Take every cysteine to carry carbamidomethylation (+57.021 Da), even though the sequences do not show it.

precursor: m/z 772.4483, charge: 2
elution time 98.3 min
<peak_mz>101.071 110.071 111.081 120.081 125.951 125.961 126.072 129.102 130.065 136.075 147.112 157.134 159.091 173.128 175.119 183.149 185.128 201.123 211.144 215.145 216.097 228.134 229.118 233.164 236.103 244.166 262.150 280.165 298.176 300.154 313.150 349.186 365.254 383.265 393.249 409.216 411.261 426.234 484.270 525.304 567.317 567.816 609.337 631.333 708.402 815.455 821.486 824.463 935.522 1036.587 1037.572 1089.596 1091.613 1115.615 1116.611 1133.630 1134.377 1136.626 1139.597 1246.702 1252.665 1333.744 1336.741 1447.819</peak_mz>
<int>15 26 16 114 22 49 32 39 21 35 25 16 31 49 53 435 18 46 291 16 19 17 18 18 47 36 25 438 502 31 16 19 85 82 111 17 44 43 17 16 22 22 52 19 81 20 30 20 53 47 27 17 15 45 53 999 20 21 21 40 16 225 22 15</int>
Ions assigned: [(175.119, "y1 +R"), (262.150, "y2 +S"), (409.216, "y3 +F"), (609.337, "y5 +SL"), (708.402, "y6 +V"), (821.486, "y7 +L"), (935.522, "y8 +N"), (1133.630, "y10 +PT"), (567.317, "y10^2"), (1246.702, "y11 +I"), (1333.744, "y12 +S"), (211.144, "b2 +PI"), (298.176, "b3 +S"), (411.261, "b4 +I"), (1115.615, "y10-H2O"), (1116.611, "y10-NH3"), (280.165, "b3-H2O"), (393.249, "b4-H2O"), (183.149, "a2"), (383.265, "a4"), (173.128, "int. IS-CO"), (201.123, "int. IS"), (216.097, "int. TN"), (228.134, "int. NL"), (313.150, "int. PTN"), (426.234, "int. IPTN"), (525.304, "int. PTNLV"), (120.081, "immonium F"), (567.816, "y10^2 isotope")]
Hits:
1. PISIPTNLVSLFSR [secure, 99%]
Mods: none
Chemical formula: C71H118N18O20
Monoisotopic mass: 1542.8770 Da
Share of listed intensity explained: 81%
Source protein: Protein PAT1 homolog 1 (PATL1, Q86TB9)
Location: 736-749
Species: Homo sapiens
Neutral mass: 1542.882 Da

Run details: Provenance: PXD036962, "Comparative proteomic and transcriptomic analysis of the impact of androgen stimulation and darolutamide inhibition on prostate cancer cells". The sample under study is from Homo sapiens. Cleavage enzyme: trypsin. How were the spectra acquired? On Q Exactive Plus, using HCD.